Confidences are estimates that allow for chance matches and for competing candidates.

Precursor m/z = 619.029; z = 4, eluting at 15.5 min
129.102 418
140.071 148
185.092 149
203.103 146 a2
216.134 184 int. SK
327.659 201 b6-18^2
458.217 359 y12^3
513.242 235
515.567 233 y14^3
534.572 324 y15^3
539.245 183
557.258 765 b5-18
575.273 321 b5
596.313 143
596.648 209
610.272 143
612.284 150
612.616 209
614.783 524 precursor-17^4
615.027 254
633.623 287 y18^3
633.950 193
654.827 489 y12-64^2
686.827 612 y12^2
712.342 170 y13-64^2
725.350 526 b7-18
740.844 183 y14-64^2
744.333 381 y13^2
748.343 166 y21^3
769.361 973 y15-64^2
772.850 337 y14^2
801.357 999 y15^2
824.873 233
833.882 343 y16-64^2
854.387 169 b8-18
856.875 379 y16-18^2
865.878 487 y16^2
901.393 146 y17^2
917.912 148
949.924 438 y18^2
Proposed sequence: ETSKEPAEGGDGSHRLGDAQEM[Oxidation]R
Estimated confidence: 0.90
Calculated mass: 2472.0935 Da
Matched intensity: 78%
From protein: Synaptic vesicle membrane protein VAT-1 homolog-like (Vat1l, Q80TB8)
Organism: Mus musculus
Precursor neutral mass: 2472.087 Da
Order taken from the database: E1-T2, S3-E5, G12-R23

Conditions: The study's record names Homo sapiens and Mus musculus. Experimental condition: strain: C57BL/6; material: cerebellum; genotype: wild type; extract: whole tissue lysate (8 M urea); method: Orbitrap Exploris 480. Proteins were proteolysed with trypsin. Which fragmentation method? HCD.